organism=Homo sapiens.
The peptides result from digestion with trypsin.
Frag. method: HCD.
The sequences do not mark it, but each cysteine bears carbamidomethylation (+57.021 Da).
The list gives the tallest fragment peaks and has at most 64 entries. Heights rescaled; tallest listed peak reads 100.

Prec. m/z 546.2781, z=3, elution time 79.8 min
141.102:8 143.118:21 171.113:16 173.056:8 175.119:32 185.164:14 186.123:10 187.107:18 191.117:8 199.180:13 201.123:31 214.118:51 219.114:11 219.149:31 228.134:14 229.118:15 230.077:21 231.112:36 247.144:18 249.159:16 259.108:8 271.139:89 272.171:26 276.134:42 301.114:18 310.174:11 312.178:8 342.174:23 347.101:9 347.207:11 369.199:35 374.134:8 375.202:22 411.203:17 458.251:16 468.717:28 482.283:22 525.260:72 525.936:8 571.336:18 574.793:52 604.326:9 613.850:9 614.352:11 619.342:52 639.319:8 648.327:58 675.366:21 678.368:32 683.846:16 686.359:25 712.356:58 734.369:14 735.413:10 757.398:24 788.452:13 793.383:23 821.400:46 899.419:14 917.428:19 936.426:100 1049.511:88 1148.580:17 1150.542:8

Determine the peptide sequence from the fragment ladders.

Precursor (3+) at m/z 546.2781: neutral mass 1635.812 Da.

In the y series, reading runs from the C-terminus and begins at water plus a proton (19.018):
y1 175.119: +156.101 = R
y2 312.178: +137.059 = H
y3 369.199: +57.021 = G
y4 482.283: +113.084 = L/I
y5 619.342: +137.059 = H
y6 734.369: +115.027 = D
y7 821.400: +87.031 = S
y8 936.426: +115.026 = D
y9 1049.511: +113.085 = L/I
y10 1148.580: +99.069 = V
From the final y ion to the whole peptide (MH+): 488.24 = a gap (residues unknown)

b series, reading in from the N-terminus, initial value a proton (1.007):
b2 214.118: +213.111 = maybe G + R, or N + V; order not shown
b3 271.139: +57.021 = G
b4 342.174: +71.035 = A

Across the two ladders, b 342.174 to the complement of y 1148.580: 147.07 = F

Partial sequence: [gap 213.111]GAFVLDSDHLGHR. Any L could be I.

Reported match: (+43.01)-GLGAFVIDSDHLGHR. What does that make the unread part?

(+43.01)-GL weighs 213.111, for the gap of 213.111.
Peptide mass: 1635.812 Da (calculated).

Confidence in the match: confident, 99%
Explained peaks: 175.12 (y1+); 312.18 (y2+); 369.20 (y3+); 482.28 (y4+); 619.34 (y5+); 310.17 (y5++); 734.37 (y6+); 821.40 (y7+); 411.20 (y7++); 936.43 (y8+); 468.72 (y8++); 1049.51 (y9+); 525.26 (y9++); 1148.58 (y10+); 574.79 (y10++); 648.33 (y11++); 683.85 (y12++); 712.36 (y13++); 214.12 (b2+); 271.14 (b3+); 342.17 (b4+); 639.32 (y11-H2O++); 186.12 (a2+); 143.12 (int. LG-CO); 171.11 (int. LG); 191.12 (int. AF-CO); 201.12 (int. ID-CO); 219.11 (int. AF); 219.15 (int. FV-CO); 229.12 (int. ID); 247.14 (int. FV); 276.13 (int. GAF); 375.20 (int. GAFV)